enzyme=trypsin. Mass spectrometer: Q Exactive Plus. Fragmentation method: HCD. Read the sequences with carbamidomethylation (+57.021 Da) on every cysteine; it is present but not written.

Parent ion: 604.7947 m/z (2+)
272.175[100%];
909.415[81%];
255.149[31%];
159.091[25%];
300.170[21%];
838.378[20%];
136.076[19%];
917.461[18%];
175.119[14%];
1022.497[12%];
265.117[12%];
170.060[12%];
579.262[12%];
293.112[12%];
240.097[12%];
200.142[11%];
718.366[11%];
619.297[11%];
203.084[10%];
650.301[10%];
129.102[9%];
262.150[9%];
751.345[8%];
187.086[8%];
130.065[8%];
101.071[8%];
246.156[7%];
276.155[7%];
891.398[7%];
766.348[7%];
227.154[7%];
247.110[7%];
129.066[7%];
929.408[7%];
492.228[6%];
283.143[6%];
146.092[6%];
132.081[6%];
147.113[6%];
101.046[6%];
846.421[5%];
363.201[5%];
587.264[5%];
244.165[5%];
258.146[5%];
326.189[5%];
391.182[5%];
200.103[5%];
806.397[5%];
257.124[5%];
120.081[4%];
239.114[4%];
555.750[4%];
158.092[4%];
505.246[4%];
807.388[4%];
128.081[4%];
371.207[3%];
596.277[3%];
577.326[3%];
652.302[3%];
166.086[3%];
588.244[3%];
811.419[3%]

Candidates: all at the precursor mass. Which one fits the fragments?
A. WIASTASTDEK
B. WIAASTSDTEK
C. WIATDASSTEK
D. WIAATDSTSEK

A
Tally of matched b and y ions: 12 for A, 9 for B, 7 for C and 7 for D.

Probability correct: 0.99
Fragment ions: 129.10 [y1-H2O]; 147.11 [y1]; 159.09 [imm W]; 258.15 [y2-H2O]; 272.18 [a2]; 276.16 [y2]; 300.17 [b2]; 371.21 [b3]; 391.18 [y3]; 492.23 [y4]; 579.26 [y5]; 596.28 [prec-NH3^2]; 650.30 [y6]; 751.35 [y7]; 838.38 [y8]; 891.40 [y9-H2O]; 909.42 [y9]; 1022.50 [y10]
Probably co-isolated: YEAQVNAMQR, 2+, precursor 605.29. Ions: 175.12 [y1]; 293.11 [b2]; 619.30 [y5]; 718.37 [y6]; 846.42 [y7]; 917.46 [y8]